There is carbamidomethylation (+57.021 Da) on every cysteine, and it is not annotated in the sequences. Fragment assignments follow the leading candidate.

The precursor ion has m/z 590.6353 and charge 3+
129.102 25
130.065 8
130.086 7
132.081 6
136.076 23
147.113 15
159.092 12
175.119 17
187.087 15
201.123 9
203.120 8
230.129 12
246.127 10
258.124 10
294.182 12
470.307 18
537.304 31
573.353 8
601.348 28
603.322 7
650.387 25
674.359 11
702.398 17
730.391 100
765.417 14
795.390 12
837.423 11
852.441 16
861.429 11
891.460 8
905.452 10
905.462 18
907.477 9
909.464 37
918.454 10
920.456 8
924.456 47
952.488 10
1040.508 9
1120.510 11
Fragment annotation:
147.113 → y1+
294.182 → y2+
537.304 → y5+
650.387 → y6+
765.417 → y7+
852.441 → y8+
909.464 → y9+
1040.508 → y10+
470.307 → b4+
601.348 → b5+
730.391 → b6+
861.429 → b7+
918.454 → b8+
1120.510 → b10+
129.102 → y1-H2O+
130.086 → y1-NH3+
891.460 → y9-H2O+
573.353 → a5+
702.398 → a6+
201.123 → internal-IS
Call: RIISMEMGSDIGSVFK (near certain)
Modifications: none | Calculated monoisotopic mass: 1768.8852 Da | Error: -0.6 ppm | Explained intensity: 61% | Cleavages seen: 10 of 15 | Measured neutral mass: 1768.884 Da | Residues the ladder does not order: R1-S4, G12-V14

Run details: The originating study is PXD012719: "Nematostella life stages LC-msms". Sample: Nematostella vectensis. Protease used: trypsin. Acquisition was done on Q Exactive. Fragments with a clear isotope pattern were recalculated as singly charged ions.